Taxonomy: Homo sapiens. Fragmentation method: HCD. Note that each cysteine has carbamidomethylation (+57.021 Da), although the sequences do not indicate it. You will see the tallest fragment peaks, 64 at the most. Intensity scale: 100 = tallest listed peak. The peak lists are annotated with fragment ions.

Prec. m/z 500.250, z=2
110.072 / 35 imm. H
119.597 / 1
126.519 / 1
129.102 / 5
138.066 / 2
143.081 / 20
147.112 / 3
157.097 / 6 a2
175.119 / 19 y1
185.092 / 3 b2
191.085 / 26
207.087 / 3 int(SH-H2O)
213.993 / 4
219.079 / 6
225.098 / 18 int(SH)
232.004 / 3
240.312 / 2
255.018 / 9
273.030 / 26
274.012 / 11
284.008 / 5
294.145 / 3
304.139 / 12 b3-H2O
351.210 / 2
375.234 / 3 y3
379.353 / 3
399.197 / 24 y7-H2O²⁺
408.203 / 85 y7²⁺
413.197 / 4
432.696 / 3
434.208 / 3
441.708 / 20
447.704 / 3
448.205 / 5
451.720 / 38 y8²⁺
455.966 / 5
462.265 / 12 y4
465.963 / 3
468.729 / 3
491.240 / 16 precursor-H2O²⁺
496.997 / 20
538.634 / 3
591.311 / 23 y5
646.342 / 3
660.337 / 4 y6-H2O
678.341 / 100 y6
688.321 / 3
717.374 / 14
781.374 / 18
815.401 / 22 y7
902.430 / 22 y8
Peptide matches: {"PSHSESSIR": "90%"}
Modifications: none
Chemical formula: C40H66N14O16
Calculated mass: 998.4781 Da
Intensity explained: 64%
Order taken from the database: S7-I8